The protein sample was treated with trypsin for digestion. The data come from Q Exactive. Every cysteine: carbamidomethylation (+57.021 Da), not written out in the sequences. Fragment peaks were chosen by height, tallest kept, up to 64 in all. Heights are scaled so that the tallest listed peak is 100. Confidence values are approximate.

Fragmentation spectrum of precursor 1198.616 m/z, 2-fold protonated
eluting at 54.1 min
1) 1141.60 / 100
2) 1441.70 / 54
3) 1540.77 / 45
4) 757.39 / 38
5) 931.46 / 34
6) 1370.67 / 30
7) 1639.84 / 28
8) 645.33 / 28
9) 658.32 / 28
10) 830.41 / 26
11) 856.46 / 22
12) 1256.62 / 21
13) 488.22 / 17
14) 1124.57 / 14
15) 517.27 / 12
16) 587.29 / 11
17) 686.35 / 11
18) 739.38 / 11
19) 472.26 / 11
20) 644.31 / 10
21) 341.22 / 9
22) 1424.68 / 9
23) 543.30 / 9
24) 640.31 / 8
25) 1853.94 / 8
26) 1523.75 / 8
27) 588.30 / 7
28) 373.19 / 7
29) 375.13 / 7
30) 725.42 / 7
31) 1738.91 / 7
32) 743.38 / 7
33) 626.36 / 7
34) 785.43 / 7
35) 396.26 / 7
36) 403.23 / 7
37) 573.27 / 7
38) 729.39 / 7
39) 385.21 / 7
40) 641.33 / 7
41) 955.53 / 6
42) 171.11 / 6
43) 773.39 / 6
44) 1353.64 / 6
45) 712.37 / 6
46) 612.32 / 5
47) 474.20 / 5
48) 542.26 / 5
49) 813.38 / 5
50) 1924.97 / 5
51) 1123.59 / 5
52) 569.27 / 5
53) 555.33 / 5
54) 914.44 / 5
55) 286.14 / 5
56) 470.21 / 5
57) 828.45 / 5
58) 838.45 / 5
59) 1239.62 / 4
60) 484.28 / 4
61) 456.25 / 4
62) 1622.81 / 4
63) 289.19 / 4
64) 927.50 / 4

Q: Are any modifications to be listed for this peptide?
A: Nope.

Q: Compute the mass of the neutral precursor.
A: 2395.217 Da, i.e. (m/z − 1.00728) × 2.

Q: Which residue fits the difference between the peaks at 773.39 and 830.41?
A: Gap of 57.02 observed, consistent with residue mass 57.02 for glycine (G).

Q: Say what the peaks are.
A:
- y3, 289.19
- y4, 403.23
- y5, 517.27
- y7, 645.33
- y8, 773.39
- y9, 830.41
- y10, 931.46
- y12, 1141.60
- y13, 1256.62
- y14, 1370.67
- y15, 1441.70
- y16, 1540.77
- y17, 1639.84
- y18, 1738.91
- y19, 1853.94
- y20, 1924.97
- b2, 171.11
- b4, 341.22
- b5, 472.26
- b6, 543.30
- b7, 658.32
- b8, 757.39
- b9, 856.46
- b10, 955.53
- y9-NH3, 813.38
- y10-NH3, 914.44
- y12-NH3, 1124.57
- y14-NH3, 1353.64
- y15-NH3, 1424.68
- y16-NH3, 1523.75
- y17-NH3, 1622.81
- b7-H2O, 640.31
- b8-H2O, 739.38
- b9-H2O, 838.45
- b12-NH3, 1123.59
- a8, 729.39
- ADV internal, 286.14
- LGMA internal, 373.19
- GMAD internal, 375.13
- ADVV internal, 385.21

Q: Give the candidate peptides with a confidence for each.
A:
* AVLGMADVVVANDPITGQGANNAAK	99%